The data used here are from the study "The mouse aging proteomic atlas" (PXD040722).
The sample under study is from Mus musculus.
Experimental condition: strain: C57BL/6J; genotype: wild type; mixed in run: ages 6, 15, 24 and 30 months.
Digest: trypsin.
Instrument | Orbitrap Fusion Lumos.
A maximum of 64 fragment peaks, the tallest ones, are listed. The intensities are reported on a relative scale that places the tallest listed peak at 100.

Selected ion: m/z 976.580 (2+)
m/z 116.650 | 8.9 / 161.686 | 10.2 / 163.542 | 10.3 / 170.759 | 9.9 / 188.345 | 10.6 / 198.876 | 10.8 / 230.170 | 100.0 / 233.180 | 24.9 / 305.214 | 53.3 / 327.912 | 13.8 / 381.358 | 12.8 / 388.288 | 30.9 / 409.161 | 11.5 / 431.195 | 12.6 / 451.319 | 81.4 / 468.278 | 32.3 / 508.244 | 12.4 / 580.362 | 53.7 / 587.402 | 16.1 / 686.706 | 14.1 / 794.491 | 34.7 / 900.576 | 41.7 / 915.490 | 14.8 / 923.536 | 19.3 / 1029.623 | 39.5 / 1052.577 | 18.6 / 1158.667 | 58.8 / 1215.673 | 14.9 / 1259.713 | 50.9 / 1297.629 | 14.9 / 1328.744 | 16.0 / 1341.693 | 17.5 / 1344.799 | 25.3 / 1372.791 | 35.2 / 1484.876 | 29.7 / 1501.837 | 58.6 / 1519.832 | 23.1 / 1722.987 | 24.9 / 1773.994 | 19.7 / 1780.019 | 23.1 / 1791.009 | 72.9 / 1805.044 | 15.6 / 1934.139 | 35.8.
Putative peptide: (+304.21)-YK(+304.21)EETIEK(+304.21) (0.99)
Modified residues: a TMTpro tag on the N-terminus, a TMTpro tag on K2 and a TMTpro tag on K8
Chemical formula: C70[13C]21H149N13[15N]6O26
Backbone bonds with an ion: 7 of 7
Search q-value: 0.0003
Order not shown by the fragments: none
Matched peaks:
- y1, 451.319
- y2, 580.362
- y4, 794.491
- y5, 923.536
- y6, 1052.577
- y7, 1484.876
- b1, 468.278
- b2, 900.576
- b3, 1029.623
- b4, 1158.667
- b5, 1259.713
- b6, 1372.791
- b7, 1501.837
- a6, 1344.799
- whole tag, 305.214